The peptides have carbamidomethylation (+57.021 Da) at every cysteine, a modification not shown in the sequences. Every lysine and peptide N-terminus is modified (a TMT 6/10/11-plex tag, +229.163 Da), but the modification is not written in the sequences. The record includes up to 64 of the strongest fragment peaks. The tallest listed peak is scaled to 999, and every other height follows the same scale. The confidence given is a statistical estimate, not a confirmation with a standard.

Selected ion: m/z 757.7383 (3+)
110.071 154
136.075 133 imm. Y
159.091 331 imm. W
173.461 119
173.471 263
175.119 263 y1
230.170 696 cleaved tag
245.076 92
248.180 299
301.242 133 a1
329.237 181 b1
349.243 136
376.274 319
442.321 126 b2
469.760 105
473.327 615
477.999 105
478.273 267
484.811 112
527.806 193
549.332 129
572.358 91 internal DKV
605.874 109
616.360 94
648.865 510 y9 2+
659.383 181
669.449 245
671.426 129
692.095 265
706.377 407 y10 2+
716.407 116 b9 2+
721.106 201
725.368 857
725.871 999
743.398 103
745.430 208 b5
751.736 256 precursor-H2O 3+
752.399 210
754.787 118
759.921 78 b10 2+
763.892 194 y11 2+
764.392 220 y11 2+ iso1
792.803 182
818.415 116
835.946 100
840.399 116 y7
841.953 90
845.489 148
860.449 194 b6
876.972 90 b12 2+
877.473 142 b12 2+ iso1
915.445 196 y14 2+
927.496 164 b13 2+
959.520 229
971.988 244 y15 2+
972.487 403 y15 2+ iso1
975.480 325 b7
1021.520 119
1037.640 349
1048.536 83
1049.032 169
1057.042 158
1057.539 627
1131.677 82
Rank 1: VLSTDN[Deamidated]DKVSYATWGR 99%
Modified residues: deamidation on N6
Calculated mass: 2270.1949 Da
Precursor error: -0.8 ppm
Intensity explained: 40%
Bonds covered: 10 of 15
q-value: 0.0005
From protein: Eukaryotic translation initiation factor 3 subunit E (INT6, G0S383)
Species: Chaetomium thermophilum
Measured neutral mass: 2270.193 Da
Order not shown by the fragments: S3-D5, K8-V9, Y11-A12, W14-G15

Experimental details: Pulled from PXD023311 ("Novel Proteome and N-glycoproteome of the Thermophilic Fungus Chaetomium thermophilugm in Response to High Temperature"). The sample under study is from Thermochaetoides thermophila. The sample: strain: CGMCC 3.17990; material: mycelium; medium: CCM medium; time: 3 days growth; temperature: 30, 50 and 55 °C mixed in one TMT set; fraction: 4. Cleavage enzyme: trypsin. Instrument used: Q Exactive Plus. Fragmentation used: HCD.